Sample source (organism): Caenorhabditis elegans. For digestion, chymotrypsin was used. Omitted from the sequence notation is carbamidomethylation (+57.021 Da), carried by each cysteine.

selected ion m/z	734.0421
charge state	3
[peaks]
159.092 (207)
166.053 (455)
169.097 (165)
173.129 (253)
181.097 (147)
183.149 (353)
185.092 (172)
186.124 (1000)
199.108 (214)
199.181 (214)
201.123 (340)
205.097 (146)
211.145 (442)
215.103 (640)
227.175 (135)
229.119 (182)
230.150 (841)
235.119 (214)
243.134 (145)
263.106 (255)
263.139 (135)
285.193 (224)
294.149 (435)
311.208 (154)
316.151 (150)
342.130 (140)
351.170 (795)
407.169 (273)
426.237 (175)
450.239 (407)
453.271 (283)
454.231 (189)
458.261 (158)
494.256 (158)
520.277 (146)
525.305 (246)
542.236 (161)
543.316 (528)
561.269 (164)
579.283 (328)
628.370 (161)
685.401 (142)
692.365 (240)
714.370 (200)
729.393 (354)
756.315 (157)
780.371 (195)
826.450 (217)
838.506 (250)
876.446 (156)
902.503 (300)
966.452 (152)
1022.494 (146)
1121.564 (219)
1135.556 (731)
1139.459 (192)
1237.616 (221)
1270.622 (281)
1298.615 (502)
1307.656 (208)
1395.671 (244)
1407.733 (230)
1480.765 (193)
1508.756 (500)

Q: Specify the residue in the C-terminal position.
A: Methionine (M)

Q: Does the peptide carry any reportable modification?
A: Yes, it carries oxidation on M19.

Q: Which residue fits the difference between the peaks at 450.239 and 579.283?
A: Peak-to-peak difference 129.044; matches glutamate (E), residue mass 129.043.

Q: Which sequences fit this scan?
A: {"DVTKVWPHGDYPLIEVGKM(ox)": "very strong"}

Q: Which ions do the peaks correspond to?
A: 159.09: imm. W, 166.05: y1, 173.13: internal-VT-CO, 183.15: internal-PL-CO, 186.12: internal-GK, 199.18: internal-LI-CO, 201.12: internal-VT, 211.15: internal-PL, 215.10: b2, 227.18: internal-LI, 229.12: internal-EV, 230.15: y2-CH4SO, 235.12: internal-PH, 243.13: internal-IE, 285.19: internal-VGK, 294.15: y2, 316.15: b3, 351.17: y3, 407.17: internal-PHGD, 426.24: b4-H2O, 450.24: y4, 453.27: internal-PLIE, 525.31: b5-H2O, 543.32: b5, 561.27: y5-H2O, 579.28: y5, 628.37: y6-CH4SO, 692.37: y6, 729.39: b6, 826.45: b7, 838.51: y8-CH4SO, 902.50: y8, 1135.56: b10, 1237.62: y11, 1270.62: a11, 1298.62: b11, 1395.67: b12, 1407.73: y13-CH4SO, 1480.77: a13, 1508.76: b13

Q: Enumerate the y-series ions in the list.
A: y1, y2, y3, y4, y5, y6, y8 and y11.